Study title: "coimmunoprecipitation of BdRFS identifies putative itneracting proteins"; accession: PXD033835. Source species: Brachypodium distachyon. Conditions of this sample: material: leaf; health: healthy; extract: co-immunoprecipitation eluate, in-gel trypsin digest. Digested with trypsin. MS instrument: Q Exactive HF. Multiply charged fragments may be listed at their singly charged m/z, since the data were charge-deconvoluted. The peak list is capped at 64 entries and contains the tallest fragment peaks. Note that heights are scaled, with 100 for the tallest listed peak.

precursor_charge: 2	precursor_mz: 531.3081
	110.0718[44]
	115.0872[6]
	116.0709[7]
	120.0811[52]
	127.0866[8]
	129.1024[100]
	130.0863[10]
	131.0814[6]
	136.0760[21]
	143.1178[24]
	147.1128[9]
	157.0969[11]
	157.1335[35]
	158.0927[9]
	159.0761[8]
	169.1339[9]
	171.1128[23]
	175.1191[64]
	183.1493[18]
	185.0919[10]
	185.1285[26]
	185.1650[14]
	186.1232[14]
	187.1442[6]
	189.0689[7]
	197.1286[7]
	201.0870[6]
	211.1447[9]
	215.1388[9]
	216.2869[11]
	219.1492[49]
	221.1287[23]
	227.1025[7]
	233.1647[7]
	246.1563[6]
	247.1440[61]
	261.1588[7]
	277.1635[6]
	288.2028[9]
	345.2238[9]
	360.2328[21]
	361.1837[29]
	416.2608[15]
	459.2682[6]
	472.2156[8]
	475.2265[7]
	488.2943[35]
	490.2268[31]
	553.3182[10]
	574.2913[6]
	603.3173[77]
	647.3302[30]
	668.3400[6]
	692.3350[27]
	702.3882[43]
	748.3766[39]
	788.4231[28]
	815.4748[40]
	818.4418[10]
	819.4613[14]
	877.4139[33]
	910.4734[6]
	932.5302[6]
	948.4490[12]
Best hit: VFLVDGAGRK
Match probability: 99%
Other candidates: none found
Modifications: none | Formula: C48H80N14O13 | Theoretical neutral mass: 1060.6029 Da | Precursor mass error: -1.2 ppm | Share of listed intensity explained: 36% | Cleavages seen: 5 of 9 | Taxon: Brachypodium distachyon | Precursor neutral mass: 1060.602 Da | Stretches of unproven order: V1-F2, L3-V4, G6-A7, G8-R9
Peaks accounted for:
120.08	Imm-F
129.10	y1-H2O+
130.09	y1-NH3+
147.11	y1+
219.15	a2+
247.14	b2+
488.29	y5+
603.32	y6+
702.39	b7+
815.47	y8+